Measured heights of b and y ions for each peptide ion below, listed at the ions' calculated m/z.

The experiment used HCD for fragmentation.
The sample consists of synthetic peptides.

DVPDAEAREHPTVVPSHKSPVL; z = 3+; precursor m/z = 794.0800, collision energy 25
215.1026  28 b2;
231.1703  7 y2;
328.2231  65 y3;
415.2551  34 y4;
432.7505  21 y8²⁺;
482.2847  3 y9²⁺;
543.3501  14 y5;
560.7545  21 b10²⁺;
630.8691  59 y12²⁺;
659.8047  17 b12²⁺;
680.4090  3 y6;
709.3389  28 b13²⁺;
758.8732  69 b14²⁺;
864.4938  100 y8;
877.4890  14 y16²⁺;
919.4450  10 b17²⁺;
942.0103  7 y17²⁺;
963.5622  21 y9;
977.5289  10 y18²⁺;
983.4925  38 b18²⁺;
1027.0085  24 b19²⁺;
1035.0424  10 y19²⁺;
1062.6306  7 y10;
1083.5687  79 y20²⁺;
1120.5018  34 b10;
1260.7311  7 y12

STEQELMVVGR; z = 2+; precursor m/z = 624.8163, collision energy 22
175.1190  13 y1;
189.0870  28 b2;
232.1404  93 y2;
318.1296  13 b3;
331.2088  74 y3;
430.2773  76 y4;
446.1881  22 b4;
466.2551  15 y8²⁺;
530.7764  37 y9²⁺;
561.3177  100 y5;
575.2308  39 b5;
581.3002  13 y10²⁺;
674.4018  91 y6;
688.3148  30 b6;
803.4444  78 y7;
819.3553  20 b7;
918.4237  24 b8;
931.5030  67 y8;
1017.4921  20 b9;
1060.5455  35 y9;
1074.5135  4 b10

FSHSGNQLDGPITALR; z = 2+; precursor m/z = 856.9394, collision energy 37
175.1190  19 y1;
288.2030  4 y2;
359.2401  6 y3;
372.1666  15 b3;
459.1987  4 b4;
460.2878  9 y4;
516.2201  2 b5;
573.3719  1 y5;
630.2631  4 b6;
670.4246  7 y6;
727.4461  100 y7;
739.8892  6 y14²⁺;
758.3217  3 b7;
842.4730  17 y8;
955.5571  13 y9;
986.4326  2 b9;
1043.4541  1 b10;
1083.6157  6 y10;
1197.6586  5 y11;
1254.6801  18 y12;
1341.7122  22 y13

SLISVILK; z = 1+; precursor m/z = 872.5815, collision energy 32
147.1128  22 y1;
201.1234  85 b2;
260.1969  55 y2;
314.2074  65 b3;
373.2809  85 y3;
401.2395  65 b4;
472.3493  20 y4;
500.3079  100 b5;
559.3813  58 y5;
613.3920  60 b6;
672.4655  18 y6

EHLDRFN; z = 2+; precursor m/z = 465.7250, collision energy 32
133.0608  6 y1;
267.1088  32 b2;
280.1292  2 y2;
326.1641  2 b5²⁺;
380.1928  4 b3;
399.6983  6 b6²⁺;
401.2037  31 y6²⁺;
436.2303  16 y3;
551.2573  44 y4;
651.3209  2 b5;
664.3413  100 y5;
801.4002  3 y6

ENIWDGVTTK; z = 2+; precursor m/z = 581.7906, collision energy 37
147.1128  28 y1;
244.0928  100 b2;
248.1605  45 y2;
349.2082  90 y3;
357.1768  6 b3;
448.2766  8 y4;
505.2980  70 y5;
620.3250  73 y6;
806.4043  59 y7;
919.4883  9 y8

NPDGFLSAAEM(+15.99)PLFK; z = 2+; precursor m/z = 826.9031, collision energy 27
147.1128  12 y1;
212.1030  17 b2;
294.1812  20 y2;
327.1299  9 b3;
384.1514  12 b4;
504.3181  41 y4;
531.2198  26 b5;
644.3038  30 b6;
731.3359  11 b7;
769.8816  72 y14²⁺;
780.3961  24 y6;
802.3730  6 b8;
851.4332  35 y7;
873.4101  6 b9;
922.4703  47 y8;
1002.4527  8 b10;
1009.5023  100 y9;
1122.5863  56 y10;
1149.4882  10 b11;
1269.6548  22 y11;
1326.6763  31 y12

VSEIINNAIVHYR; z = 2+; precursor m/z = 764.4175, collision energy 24
175.1190  15 y1;
187.1077  9 b2;
316.1503  54 b3;
338.1823  31 y2;
429.2344  59 b4;
475.2412  67 y3;
493.7620  7 y8²⁺;
542.3184  17 b5;
550.3040  23 y9²⁺;
574.3096  62 y4;
606.8460  35 y10²⁺;
656.3614  5 b6;
671.3673  37 y11²⁺;
687.3937  33 y5;
714.8834  43 y12²⁺;
758.4308  31 y6;
770.4043  5 b7;
841.4414  13 b8;
872.4737  35 y7;
954.5255  11 b9;
986.5167  100 y8;
1053.5939  7 b10;
1099.6007  69 y9;
1190.6528  12 b11;
1212.6848  12 y10;
1341.7274  4 y11;
1353.7162  5 b12;
1428.7594  2 y12

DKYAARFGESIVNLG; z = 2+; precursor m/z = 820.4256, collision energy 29
189.1234  11 y2;
244.1292  13 b2;
303.1663  13 y3;
402.2347  7 y4;
407.1925  7 b3;
478.2296  4 b4;
519.7538  3 b9²⁺;
549.2667  6 b5;
563.2698  21 b10²⁺;
619.8118  43 b11²⁺;
669.3461  41 b12²⁺;
705.3679  10 b6;
726.3675  100 b13²⁺;
762.9121  3 y14²⁺;
782.9095  48 b14²⁺;
852.4363  4 b7;
909.4577  5 b8;
1038.5004  12 b9;
1091.5844  2 y10;
1125.5323  9 b10;
1162.6215  5 y11;
1233.6586  7 y12;
1238.6165  23 b11;
1337.6848  25 b12;
1396.7219  6 y13;
1451.7278  5 b13

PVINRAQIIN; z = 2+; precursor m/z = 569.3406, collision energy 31
133.0608  100 y1;
197.1284  52 b2;
246.1448  29 y2;
310.2125  5 b3;
390.2298  86 b7²⁺;
446.7718  87 b8²⁺;
503.3138  12 b9²⁺;
779.4523  51 b7;
828.4686  17 y7;
892.5363  70 b8;
941.5527  51 y8;
1005.6204  14 b9;
1040.6211  8 y9